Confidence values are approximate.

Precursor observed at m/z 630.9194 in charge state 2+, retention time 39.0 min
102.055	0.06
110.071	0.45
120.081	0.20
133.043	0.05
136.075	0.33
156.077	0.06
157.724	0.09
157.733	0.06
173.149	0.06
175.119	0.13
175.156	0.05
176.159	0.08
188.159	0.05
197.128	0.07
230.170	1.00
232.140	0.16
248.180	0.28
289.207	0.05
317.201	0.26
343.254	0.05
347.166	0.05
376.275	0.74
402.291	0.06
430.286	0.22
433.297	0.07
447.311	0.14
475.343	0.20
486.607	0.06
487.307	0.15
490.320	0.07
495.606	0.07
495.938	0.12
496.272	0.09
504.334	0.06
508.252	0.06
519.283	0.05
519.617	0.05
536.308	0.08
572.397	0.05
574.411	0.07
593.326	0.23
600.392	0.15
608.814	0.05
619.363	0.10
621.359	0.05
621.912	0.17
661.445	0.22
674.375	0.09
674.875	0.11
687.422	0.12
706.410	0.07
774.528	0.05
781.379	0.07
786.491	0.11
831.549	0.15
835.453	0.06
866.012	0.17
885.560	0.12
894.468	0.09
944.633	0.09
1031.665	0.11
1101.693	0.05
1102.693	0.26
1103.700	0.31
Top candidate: (tmt)-SLGLSVVK(tmt) (confidence 99%)
PTMs: a TMT 6/10/11-plex tag on the N-terminus and a TMT 6/10/11-plex tag on K8
Theoretical neutral mass: 1259.8219 Da
Share of listed intensity explained: 44%
Bond coverage: 7 of 7
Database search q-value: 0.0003
Protein match: tRNA (N6-threonylcarbamoyladenosine(37)-N6)-methyltransferase TrmO (tsaA, A0A6P1ZCM4)
Location: 92-99
Protein's organism: Oceanidesulfovibrio marinus
Termini: one end was not made by the enzyme
Annotated peaks: 230.170 tag ion, 289.207 a1, 317.201 b1, 376.275 y1, 402.291 a2, 430.286 b2, 475.343 y2, 487.307 b3, 572.397 a4, 574.411 y3, 600.392 b4, 621.912 p-H2O++, 661.445 y4, 687.422 b5, 774.528 y5, 786.491 b6, 831.549 y6, 885.560 b7, 944.633 y7

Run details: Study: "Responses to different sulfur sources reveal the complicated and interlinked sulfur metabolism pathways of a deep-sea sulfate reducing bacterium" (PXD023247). Species sampled: Oceanidesulfovibrio marinus. Proteolysis: trypsin. Fragmentation: HCD; instrument: Q Exactive Plus.